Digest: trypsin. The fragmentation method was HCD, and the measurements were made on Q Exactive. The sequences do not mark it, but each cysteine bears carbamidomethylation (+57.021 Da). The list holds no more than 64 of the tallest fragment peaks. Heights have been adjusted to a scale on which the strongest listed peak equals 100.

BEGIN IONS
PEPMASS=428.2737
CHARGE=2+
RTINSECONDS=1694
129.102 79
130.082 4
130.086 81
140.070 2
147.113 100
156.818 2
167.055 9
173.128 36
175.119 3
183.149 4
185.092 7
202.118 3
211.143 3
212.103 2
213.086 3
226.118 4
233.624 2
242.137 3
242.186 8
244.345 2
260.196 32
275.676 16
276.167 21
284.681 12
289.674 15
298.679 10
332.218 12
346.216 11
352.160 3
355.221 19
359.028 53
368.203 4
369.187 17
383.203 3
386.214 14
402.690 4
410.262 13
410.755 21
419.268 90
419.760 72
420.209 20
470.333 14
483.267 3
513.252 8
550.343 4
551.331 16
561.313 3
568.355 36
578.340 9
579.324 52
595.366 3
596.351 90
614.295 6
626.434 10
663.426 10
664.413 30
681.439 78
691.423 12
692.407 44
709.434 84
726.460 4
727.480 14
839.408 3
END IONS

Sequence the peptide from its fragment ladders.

A precursor at m/z 428.2737 with charge 2+ means a neutral mass of 854.533 Da.

y series, C-terminal residue first, counted from water plus a proton (19.018):
y1 147.113: +128.095 = K
y2 260.196: +113.083 = L/I
y4 470.333: +210.137 = a mass that would fit L/I + P
y5 626.434: +156.101 = R
y6 727.480: +101.046 = T
End of the y ladder to MH+: 128.06 = Q

The b ions, taken from the N-terminus, build up from a proton (1.007):
b? 386.214: +385.207 = residues left unassigned
b? 483.267: +97.053 = P
b? 596.351: +113.084 = L/I
b? 709.434: +113.083 = L/I
Step from the final b ion to the whole peptide (MH+ - H2O): 128.10 = K

The peptide assignment is QTRPILK, for which the calculated mass is 854.534 Da. The steps do not tell L from I, so the letters chosen there are not shown by the ladders.

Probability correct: 99%
Fragment annotation: y1-H2O (129.102), y1-NH3 (130.086), y1 (147.113), int PI-CO (183.149), a2 (202.118), int PI (211.143), b2-H2O (212.103), b2-NH3 (213.086), b4-NH3++ (233.624), b4++ (242.137), y2-H2O (242.186), y2 (260.196), b5-H2O++ (289.674), b5++ (298.679), b6-H2O++ (346.216), b6++ (355.221), b3-H2O (368.203), b3-NH3 (369.187), b3 (386.214), prec-H2O++ (419.268), prec-NH3++ (419.760), y4 (470.333), b4 (483.267), a5 (568.355), b5-H2O (578.340), b5-NH3 (579.324), b5 (596.351), y5 (626.434), a6 (681.439), b6-H2O (691.423), b6-NH3 (692.407), b6 (709.434), y6 (727.480)